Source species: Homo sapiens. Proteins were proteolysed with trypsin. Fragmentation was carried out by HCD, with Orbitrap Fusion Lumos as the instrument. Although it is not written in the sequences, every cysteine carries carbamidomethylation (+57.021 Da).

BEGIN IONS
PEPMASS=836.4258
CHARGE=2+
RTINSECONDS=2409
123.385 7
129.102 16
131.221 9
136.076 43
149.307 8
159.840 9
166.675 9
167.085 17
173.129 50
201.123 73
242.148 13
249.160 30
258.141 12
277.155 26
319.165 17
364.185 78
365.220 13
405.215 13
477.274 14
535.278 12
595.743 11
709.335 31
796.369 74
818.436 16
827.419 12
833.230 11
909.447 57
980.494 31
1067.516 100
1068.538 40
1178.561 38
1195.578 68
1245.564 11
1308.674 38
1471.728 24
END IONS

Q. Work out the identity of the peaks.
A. [(535.28, "y5"), (709.34, "y7"), (796.37, "y8"), (909.45, "y9"), (980.49, "y10"), (1067.52, "y11"), (1195.58, "y12"), (1308.67, "y13"), (1471.73, "y14"), (201.12, "b2"), (364.19, "b3"), (477.27, "b4"), (129.10, "y1-H2O"), (258.14, "y2-H2O"), (1178.56, "y12-NH3"), (173.13, "a2"), (827.42, "precursor-H2O 2+"), (242.15, "internal-LQ"), (249.16, "internal-YL-CO"), (277.16, "internal-YL"), (405.22, "internal-YLQ"), (136.08, "immonium Y")]

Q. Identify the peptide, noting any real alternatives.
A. TVYLQSALSSSTSAEK
Estimated confidence: 0.99
Could also be: -

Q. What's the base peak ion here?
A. The signal at m/z 1067.516 corresponds to y11, namely the last 11 residues (SALSSSTSAEK), charge 1+.